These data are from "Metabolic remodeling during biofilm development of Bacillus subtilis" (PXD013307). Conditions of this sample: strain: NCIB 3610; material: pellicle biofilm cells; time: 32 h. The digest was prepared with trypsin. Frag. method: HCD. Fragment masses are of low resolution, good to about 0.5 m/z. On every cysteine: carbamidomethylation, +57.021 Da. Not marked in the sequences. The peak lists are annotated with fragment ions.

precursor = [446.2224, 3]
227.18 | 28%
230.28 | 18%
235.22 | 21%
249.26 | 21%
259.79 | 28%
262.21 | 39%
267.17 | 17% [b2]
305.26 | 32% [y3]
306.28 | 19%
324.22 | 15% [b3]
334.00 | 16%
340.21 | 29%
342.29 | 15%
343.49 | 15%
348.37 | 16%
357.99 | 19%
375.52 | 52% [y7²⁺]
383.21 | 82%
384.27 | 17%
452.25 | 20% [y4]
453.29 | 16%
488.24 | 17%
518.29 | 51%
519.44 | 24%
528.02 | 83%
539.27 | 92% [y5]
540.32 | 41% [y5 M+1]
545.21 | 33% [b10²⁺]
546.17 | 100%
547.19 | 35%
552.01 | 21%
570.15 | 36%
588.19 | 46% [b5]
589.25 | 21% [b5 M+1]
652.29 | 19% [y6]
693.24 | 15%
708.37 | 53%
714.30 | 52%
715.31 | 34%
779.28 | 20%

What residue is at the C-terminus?
Lysine, symbol K.

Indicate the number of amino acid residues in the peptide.
12 residues long.

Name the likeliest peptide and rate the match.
{"EHGYTPISFGTK": 0.99}

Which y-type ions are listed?
y3, y4, y5, y6 and y7.

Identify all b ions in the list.
b2, b3, b5 and b10.

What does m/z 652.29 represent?
The identity of the m/z 652.29 peak is y6: the last 6 residues (ISFGTK), charge 1+.

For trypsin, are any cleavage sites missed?
It has none.